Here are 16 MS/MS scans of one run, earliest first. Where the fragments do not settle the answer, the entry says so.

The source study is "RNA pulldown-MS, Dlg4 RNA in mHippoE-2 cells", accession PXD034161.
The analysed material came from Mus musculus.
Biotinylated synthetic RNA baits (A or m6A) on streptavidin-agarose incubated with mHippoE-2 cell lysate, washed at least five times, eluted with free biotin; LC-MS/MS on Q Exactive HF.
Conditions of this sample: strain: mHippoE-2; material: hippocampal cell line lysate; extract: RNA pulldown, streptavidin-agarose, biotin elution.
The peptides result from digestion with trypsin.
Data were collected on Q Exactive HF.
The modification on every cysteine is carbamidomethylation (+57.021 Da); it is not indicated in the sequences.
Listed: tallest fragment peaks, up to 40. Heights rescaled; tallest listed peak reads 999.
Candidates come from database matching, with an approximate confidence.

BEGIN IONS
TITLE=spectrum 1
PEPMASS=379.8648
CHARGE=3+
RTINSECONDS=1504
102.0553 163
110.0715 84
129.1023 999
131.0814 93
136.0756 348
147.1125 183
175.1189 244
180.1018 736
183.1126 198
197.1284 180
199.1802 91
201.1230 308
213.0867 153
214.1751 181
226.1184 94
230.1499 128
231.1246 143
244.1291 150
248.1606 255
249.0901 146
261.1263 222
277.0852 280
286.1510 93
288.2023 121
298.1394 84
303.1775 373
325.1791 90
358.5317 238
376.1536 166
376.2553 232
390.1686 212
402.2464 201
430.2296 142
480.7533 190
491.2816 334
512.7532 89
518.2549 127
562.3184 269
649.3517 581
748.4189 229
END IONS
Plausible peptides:
1. LM(ox)EVSADKTK - near certain, 99%
Fragment matches:
102.0553 imm. E
129.1023 y1-18
147.1125 y1
197.1284 b2-64
230.1499 y2-18
248.1606 y2
261.1263 b2
325.1791 y6(2+)
358.5317 prec-64(3+)
376.1536 int M(ox)EV
376.2553 y3
390.1686 b3
430.2296 y8-18(2+)
480.7533 y9-64(2+)
491.2816 y4
512.7532 y9(2+)
562.3184 y5
649.3517 y6
748.4189 y7

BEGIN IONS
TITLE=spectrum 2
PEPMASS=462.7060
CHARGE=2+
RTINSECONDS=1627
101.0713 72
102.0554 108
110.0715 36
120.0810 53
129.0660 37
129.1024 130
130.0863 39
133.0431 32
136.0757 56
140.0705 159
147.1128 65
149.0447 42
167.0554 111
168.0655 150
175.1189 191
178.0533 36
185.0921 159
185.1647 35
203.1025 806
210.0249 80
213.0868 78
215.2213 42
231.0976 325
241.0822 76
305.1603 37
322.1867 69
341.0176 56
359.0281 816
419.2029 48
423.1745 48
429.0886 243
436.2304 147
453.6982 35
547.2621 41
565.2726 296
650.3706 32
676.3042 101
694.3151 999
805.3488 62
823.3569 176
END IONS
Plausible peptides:
1. TEEENFR - near certain, 99%
Fragment matches:
102.0554 imm. E
120.0810 imm. F
175.1189 y1
203.1025 a2
213.0868 b2-18
231.0976 b2
305.1603 y2-17
322.1867 y2
419.2029 y3-17
436.2304 y3
453.6982 prec-18(2+)
547.2621 y4-18
565.2726 y4
676.3042 y5-18
694.3151 y5
805.3488 y6-18
823.3569 y6

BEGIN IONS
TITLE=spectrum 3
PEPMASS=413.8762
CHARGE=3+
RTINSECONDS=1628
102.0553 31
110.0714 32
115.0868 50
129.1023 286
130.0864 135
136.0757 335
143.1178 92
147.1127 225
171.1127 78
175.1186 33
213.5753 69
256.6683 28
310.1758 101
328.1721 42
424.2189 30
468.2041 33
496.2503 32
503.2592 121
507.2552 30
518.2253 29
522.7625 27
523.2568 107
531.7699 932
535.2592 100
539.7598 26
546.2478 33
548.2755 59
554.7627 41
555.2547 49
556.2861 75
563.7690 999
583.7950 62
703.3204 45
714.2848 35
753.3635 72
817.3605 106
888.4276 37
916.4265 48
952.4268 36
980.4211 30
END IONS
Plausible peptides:
1. LGNRVEM(ox)NYK - near certain, 99%
Fragment matches:
102.0553 imm. E
129.1023 y1-18
130.0864 y1-17
136.0757 imm. Y
143.1178 a2
147.1127 y1
171.1127 b2
310.1758 y2
328.1721 int GNR
424.2189 y3
503.2592 y8-64(2+)
507.2552 y4-64
531.7699 y9-64(2+)
535.2592 y8(2+)
554.7627 y9-18(2+)
555.2547 y9-17(2+)
563.7690 y9(2+)

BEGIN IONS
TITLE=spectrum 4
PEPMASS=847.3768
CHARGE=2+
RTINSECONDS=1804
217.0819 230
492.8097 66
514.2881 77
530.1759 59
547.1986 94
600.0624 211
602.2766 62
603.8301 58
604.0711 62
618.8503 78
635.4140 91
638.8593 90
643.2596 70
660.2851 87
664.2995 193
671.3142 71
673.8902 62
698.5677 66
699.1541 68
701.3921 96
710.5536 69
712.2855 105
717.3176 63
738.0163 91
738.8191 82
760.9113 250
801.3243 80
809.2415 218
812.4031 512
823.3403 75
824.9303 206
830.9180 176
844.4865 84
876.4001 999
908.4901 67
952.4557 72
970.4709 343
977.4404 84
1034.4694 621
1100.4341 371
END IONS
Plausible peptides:
1. TDTDNLGTPQNTGGM(ox)R - very likely, 90%
Fragment matches:
217.0819 b2
530.1759 b5-17
547.1986 b5
643.2596 b6-17
660.2851 b6
801.3243 b8-17
812.4031 y8-64
876.4001 y8
970.4709 y10-64
977.4404 y9
1034.4694 y10

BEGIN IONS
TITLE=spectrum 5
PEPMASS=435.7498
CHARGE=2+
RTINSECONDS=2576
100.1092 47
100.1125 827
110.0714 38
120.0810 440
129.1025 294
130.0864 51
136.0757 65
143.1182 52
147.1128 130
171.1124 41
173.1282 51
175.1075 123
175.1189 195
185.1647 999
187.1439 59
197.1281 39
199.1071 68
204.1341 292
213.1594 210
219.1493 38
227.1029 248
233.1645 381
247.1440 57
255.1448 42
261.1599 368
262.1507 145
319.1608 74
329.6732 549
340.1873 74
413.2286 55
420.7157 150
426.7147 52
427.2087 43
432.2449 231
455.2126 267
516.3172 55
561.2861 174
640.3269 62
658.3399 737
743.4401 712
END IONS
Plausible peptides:
1. VLPPSTEK - toss-up, 60%
Fragment matches:
129.1025 y1-18
130.0864 y1-17
147.1128 y1
185.1647 a2
213.1594 b2
329.6732 y6(2+)
561.2861 y5
640.3269 y6-18
658.3399 y6

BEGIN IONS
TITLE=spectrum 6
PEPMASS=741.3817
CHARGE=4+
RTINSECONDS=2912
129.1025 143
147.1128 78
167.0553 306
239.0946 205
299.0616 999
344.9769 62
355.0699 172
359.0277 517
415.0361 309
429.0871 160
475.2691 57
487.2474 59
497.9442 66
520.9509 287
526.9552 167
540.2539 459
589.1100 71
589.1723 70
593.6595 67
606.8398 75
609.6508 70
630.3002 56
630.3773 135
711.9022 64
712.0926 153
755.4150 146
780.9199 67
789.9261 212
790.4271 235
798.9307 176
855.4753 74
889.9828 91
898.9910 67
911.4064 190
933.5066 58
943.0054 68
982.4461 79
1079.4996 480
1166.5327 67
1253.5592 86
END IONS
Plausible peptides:
1. KPPRPGAPGHLSNLSSISSPADSYNEGVK - very likely, 90%
Fragment matches:
129.1025 y1-18
147.1128 y1
540.2539 y10(2+)
711.9022 b14(2+)
755.4150 b15(2+)
789.9261 b16-18(2+)
790.4271 b16-17(2+)
798.9307 b16(2+)
855.4753 b17(2+)
889.9828 b18-18(2+)
898.9910 b18(2+)
911.4064 y8
933.5066 b19-18(2+)
982.4461 y9
1079.4996 y10
1166.5327 y11
1253.5592 y12

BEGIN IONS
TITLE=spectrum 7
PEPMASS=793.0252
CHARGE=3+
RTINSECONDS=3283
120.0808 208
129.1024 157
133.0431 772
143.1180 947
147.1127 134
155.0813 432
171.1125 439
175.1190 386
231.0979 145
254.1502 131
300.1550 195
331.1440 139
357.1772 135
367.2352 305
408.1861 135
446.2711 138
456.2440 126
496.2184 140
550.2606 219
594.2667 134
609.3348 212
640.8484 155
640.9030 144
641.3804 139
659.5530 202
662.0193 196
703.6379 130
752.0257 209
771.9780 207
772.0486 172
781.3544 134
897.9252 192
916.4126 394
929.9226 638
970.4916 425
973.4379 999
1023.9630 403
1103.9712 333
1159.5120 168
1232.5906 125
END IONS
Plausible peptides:
1. GLCTSPAEHQYFM(ox)TEYVATR - very likely, 90%
Fragment matches:
120.0808 imm. F
133.0431 imm. C(cam)
143.1180 a2
171.1125 b2
175.1190 y1
231.0979 int TE
331.1440 b3
357.1772 int TSPA
446.2711 y4
609.3348 y5
781.3544 y12(2+)
897.9252 y15-64(2+)
929.9226 y15(2+)
973.4379 y16(2+)
1023.9630 y17(2+)
1103.9712 y18(2+)
1232.5906 y10-64
Likely co-fragmented peptide: GPVGNWGPPGDYPDR/2 at m/z 792.37, with b2 155.0813, b3 254.1502, y4 550.2606, y8 916.4126, y10 1159.5120

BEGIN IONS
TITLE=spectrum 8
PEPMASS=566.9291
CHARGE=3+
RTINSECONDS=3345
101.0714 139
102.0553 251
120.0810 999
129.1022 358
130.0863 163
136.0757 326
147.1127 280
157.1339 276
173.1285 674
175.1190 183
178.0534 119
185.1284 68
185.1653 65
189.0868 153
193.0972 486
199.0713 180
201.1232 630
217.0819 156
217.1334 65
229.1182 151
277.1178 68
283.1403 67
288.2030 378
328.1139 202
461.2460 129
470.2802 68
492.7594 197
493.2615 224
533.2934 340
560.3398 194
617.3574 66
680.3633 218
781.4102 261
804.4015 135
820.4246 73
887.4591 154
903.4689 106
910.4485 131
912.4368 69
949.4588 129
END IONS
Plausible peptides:
1. SLEDESQETFGSLEK - very likely, 90%
Fragment matches:
101.0714 imm. Q
102.0553 imm. E
120.0810 imm. F
129.1022 y1-18
130.0863 y1-17
147.1127 y1
173.1285 a2
189.0868 int ES-28
199.0713 int ES-18
201.1232 b2
217.0819 int ES
533.2934 y5
680.3633 y6
781.4102 y7
910.4485 y8

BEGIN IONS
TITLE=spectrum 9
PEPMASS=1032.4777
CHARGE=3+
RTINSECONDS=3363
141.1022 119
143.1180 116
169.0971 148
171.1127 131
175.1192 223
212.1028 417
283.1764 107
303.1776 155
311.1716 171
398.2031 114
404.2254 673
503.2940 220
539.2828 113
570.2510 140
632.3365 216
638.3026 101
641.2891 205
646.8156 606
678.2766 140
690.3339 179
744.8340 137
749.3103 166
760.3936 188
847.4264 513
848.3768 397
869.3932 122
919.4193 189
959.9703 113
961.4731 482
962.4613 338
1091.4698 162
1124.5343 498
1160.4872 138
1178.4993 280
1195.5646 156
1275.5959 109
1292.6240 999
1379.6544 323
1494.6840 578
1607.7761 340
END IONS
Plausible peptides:
1. AVSTEM(ox)NVAGDSPNVLDSPAYNSQEVTQR - near certain, 99%
Fragment matches:
141.1022 int PA-28
143.1180 a2
169.0971 int PA
171.1127 b2
175.1192 y1
212.1028 int PN
303.1776 y2
311.1716 int PNV
398.2031 int SPNV
404.2254 y3
503.2940 y4
539.2828 int PNVLD
632.3365 y5
638.3026 y11-17(2+)
646.8156 y11(2+)
690.3339 y12(2+)
749.3103 b7
760.3936 y6
847.4264 y7
848.3768 b8
919.4193 b9
961.4731 y8
1091.4698 b11
1124.5343 y9
1160.4872 b12-18
1178.4993 b12
1195.5646 y10
1275.5959 y11-17
1292.6240 y11
1379.6544 y12
1494.6840 y13
1607.7761 y14

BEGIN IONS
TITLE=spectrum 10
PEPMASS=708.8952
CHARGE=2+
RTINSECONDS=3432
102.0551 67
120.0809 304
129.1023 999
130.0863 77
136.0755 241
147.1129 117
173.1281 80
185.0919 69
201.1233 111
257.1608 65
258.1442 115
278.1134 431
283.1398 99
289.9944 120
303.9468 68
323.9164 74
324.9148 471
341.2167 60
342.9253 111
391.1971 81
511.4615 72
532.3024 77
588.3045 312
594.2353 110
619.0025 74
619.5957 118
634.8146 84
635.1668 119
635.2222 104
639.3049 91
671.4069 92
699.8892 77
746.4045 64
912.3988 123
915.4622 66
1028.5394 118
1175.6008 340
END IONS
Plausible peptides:
1. KIPNAFDVVTNAK - very likely, 90%
Fragment matches:
120.0809 imm. F
129.1023 y1-18
130.0863 y1-17
147.1129 y1
201.1233 y2-17
283.1398 int PNA
532.3024 y5
588.3045 y11(2+)
699.8892 prec-18(2+)
746.4045 y7
1175.6008 y11

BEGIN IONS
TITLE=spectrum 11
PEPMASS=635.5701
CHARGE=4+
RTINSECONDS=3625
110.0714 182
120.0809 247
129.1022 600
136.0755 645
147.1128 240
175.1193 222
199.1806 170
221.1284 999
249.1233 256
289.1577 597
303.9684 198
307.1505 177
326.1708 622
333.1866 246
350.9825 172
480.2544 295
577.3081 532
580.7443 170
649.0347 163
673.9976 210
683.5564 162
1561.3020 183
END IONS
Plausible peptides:
1. TFGTLPPKVPGHEASVDDNPFGTR - very likely, 90%
Fragment matches:
110.0714 imm. H
120.0809 imm. F
175.1193 y1
221.1284 a2
249.1233 b2
289.1577 y5(2+)
333.1866 y3
480.2544 y4
577.3081 y5
673.9976 y19(3+)

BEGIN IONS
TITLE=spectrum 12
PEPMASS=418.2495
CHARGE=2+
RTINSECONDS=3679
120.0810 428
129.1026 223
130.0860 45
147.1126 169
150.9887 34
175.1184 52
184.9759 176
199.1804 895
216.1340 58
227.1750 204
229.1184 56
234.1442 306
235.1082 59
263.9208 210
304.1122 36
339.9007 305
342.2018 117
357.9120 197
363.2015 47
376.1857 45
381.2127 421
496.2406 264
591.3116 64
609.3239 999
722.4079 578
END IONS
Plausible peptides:
1. ILLDFSK - near certain, 99%
Fragment matches:
120.0810 imm. F
129.1026 y1-18
130.0860 y1-17
147.1126 y1
199.1804 a2
216.1340 y2-18
227.1750 b2
229.1184 int LD
234.1442 y2
235.1082 int FS
342.2018 int LLD
363.2015 y3-18
376.1857 int LDF
381.2127 y3
496.2406 y4
591.3116 y5-18
609.3239 y5
722.4079 y6

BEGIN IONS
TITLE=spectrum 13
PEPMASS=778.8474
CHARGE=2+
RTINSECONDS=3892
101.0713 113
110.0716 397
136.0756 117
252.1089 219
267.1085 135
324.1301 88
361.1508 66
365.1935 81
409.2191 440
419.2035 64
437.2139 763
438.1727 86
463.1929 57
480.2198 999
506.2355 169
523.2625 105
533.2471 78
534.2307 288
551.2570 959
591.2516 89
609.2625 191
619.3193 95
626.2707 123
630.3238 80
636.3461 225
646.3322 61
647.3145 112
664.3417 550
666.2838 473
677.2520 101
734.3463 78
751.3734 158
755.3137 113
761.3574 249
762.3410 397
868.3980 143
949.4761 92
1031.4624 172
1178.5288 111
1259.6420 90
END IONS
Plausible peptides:
1. YSQFYLEGSFCR - very likely, 90%
Fragment matches:
101.0713 imm. Q
136.0756 imm. Y
361.1508 b3-18
626.2707 y5
755.3137 y6
868.3980 y7
1031.4624 y8
1178.5288 y9

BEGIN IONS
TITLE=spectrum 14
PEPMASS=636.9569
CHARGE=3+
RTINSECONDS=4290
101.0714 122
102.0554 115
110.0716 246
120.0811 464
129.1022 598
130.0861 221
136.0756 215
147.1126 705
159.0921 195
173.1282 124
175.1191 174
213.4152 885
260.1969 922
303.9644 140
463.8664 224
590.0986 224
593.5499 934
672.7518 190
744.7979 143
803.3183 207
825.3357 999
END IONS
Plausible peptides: no reliable match

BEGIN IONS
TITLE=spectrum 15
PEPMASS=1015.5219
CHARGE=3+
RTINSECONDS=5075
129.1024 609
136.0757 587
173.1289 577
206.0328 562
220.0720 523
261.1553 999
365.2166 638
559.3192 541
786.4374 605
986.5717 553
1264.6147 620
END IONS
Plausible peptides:
1. KLQGDPELPMSFTLAIVESDSTIVYYK - toss-up, 40%
2. TVPPAVTGVTFLSGGQSEEEASINLNAINK at M+1 - long shot, 20%
More than one sequence is compatible with the scan.
Fragment matches (top candidate):
129.1024 y1-18
136.0757 imm. Y
786.4374 y6

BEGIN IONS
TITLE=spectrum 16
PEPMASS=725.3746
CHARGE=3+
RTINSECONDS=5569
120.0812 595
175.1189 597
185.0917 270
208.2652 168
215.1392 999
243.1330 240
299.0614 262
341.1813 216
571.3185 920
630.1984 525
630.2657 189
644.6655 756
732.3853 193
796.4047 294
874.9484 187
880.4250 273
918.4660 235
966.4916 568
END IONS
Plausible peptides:
1. ELPSGVEELLNLGHDPLADR - very likely, 90%
Fragment matches:
175.1189 y1
185.0917 int PS
215.1392 a2
243.1330 b2
341.1813 int PSGV
571.3185 y5
644.6655 y18(3+)
796.4047 y14(2+)
880.4250 y8
966.4916 y18(2+)